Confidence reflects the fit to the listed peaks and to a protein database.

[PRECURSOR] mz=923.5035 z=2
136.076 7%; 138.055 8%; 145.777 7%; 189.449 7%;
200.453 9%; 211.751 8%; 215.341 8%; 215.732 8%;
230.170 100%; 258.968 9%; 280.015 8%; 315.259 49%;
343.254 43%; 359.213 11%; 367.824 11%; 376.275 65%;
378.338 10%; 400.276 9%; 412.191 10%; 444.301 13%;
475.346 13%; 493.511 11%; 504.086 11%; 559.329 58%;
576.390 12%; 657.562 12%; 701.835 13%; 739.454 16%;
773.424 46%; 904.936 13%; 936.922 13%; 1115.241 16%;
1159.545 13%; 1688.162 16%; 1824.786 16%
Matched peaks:
- y1 +K(+229.16), 376.275
- y2 +V, 475.346
- y3 +T, 576.390
- y4 +Y, 739.454
- b1 +(+229.16)-I, 343.254
- b2 +T, 444.301
- b3 +D, 559.329
- b5 +VD, 773.424
- a1, 315.259
- imm Y, 136.076
- tag ion, 230.170
Peptide call: (+229.16)-ITDVDNGYYTVK(+229.16) (almost certain)
Modifications: a TMT 6/10/11-plex tag on the N-terminus and a TMT 6/10/11-plex tag on K12
Formula: C78[13C]8H134N16[15N]2O26
Precursor error: -0.1 ppm
Species: Homo sapiens
Observed mass: 1844.992 Da

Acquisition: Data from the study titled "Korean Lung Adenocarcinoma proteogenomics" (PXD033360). The sample analysed here came from Homo sapiens. Recorded for this sample: material: lung tissue; clinical group: never-smoker lung adenocarcinoma without EGFR or ALK alteration; extract: tryptic peptides, high-pH reversed-phase fraction, global proteome; fraction: 12. The protein sample was treated with trypsin for digestion. Instrument: Q Exactive; fragmentation: HCD.